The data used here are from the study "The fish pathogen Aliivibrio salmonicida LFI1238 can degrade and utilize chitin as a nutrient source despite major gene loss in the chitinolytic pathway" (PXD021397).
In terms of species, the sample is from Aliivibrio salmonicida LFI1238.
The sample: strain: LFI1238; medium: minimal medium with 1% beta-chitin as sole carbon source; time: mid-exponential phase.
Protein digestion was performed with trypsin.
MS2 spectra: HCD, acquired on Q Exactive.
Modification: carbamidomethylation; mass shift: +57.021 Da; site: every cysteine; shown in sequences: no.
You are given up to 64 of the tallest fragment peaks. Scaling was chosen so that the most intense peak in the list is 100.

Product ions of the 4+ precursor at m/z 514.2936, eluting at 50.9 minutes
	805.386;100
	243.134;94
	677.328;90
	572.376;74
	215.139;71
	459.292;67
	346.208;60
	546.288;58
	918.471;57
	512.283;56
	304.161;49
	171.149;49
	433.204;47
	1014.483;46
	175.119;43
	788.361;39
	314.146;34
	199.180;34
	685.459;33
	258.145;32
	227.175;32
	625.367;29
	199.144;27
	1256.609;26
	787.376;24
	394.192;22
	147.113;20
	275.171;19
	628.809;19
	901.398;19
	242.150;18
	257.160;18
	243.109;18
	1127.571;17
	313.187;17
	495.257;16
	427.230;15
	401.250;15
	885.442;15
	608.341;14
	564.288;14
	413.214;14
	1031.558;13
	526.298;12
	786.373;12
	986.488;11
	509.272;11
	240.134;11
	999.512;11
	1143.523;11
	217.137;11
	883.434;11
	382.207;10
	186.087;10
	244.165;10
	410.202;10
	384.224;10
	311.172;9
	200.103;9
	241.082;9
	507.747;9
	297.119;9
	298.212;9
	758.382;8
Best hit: IELDSGRVEQELILLAQK, 99%
Calculated mass: 2053.1419 Da; Mass error: +1.6 ppm; Share of listed intensity explained: 34%; Bond coverage: 10 of 17; Protein's organism: Aliivibrio salmonicida
Assigned peaks:
147.11	y1
215.14	a2
243.13	b2
257.16	y2-H2O
258.15	y2-NH3
275.17	y2
298.21	internal LLA
313.19	internal LAQ
346.21	y3
459.29	y4
564.29	b10++
572.38	y5
628.81	b11++
685.46	y6
999.51	b9
1127.57	b10
1256.61	b11
Looks chimeric with: VVANQIIQMLEER (3+), giving y1 175.12, b2 199.14, y2 304.16, b4 384.22, y3 433.20, b5 512.28, y4 546.29, b6 625.37, y5 677.33, y6 805.39, y7 918.47, y8 1031.56